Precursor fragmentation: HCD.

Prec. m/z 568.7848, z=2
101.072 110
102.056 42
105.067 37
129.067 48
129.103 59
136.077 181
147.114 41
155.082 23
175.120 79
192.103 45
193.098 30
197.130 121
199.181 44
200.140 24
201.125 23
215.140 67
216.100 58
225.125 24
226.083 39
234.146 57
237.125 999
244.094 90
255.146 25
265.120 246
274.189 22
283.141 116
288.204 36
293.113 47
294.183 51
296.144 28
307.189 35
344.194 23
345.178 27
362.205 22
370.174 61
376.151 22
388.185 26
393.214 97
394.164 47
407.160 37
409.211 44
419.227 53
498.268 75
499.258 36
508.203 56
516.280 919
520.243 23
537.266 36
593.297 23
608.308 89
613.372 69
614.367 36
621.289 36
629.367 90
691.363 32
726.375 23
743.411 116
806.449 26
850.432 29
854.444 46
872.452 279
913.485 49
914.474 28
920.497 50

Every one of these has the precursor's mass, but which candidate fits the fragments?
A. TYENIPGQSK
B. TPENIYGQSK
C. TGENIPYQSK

TYENIPGQSK, candidate A. The b and y ion matches total 12 for A, 4 for B and 3 for C.

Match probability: 99%
Matched peaks: 147.114 (y1) | 234.146 (y2) | 362.205 (y3) | 419.227 (y4) | 516.280 (y5) | 629.367 (y6) | 743.411 (y7) | 872.452 (y8) | 265.120 (b2) | 394.164 (b3) | 508.203 (b4) | 621.289 (b5) | 129.103 (y1-H2O) | 344.194 (y3-H2O) | 345.178 (y3-NH3) | 498.268 (y5-H2O) | 499.258 (y5-NH3) | 726.375 (y7-NH3) | 854.444 (y8-H2O) | 376.151 (b3-H2O) | 237.125 (a2) | 593.297 (a5) | 155.082 (int(PG)) | 216.100 (int(QS)) | 226.083 (int(EN-H2O)) | 244.094 (int(EN)) | 283.141 (int(PGQ)) | 293.113 (int(YE)) | 370.174 (int(PGQS)) | 407.160 (int(YEN)) | 520.243 (int(YENI)) | 101.072 (immonium Q) | 102.056 (immonium E) | 136.077 (immonium Y)